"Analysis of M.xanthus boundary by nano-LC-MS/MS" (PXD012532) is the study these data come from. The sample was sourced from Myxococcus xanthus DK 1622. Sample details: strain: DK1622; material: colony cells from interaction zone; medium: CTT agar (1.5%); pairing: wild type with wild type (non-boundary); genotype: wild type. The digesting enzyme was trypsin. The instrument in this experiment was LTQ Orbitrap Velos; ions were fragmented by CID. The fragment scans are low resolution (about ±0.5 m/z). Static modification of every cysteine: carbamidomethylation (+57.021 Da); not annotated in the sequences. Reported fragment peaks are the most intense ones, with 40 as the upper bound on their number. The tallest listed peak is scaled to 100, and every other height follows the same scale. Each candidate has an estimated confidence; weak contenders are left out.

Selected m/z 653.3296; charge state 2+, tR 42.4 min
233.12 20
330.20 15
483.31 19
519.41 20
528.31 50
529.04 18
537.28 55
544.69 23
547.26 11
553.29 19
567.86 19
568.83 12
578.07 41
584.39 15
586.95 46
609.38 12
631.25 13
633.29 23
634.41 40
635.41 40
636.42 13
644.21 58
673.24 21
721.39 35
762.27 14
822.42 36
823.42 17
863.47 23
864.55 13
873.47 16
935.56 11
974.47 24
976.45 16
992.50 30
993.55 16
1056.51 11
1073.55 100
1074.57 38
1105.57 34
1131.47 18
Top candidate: VTVDKDNTTVVD (0.80)
Peaks accounted for: 1073.55 = b10; 644.21 = prec-H2O 2+; 537.28 = b10 2+; 586.95 = b11 2+; 1074.57 = b10 M+1; 1105.57 = y10; 974.47 = b9; 233.12 = y2; 553.29 = y10 2+; 873.47 = b8; 631.25 = y6-NH3; 1056.51 = b10-NH3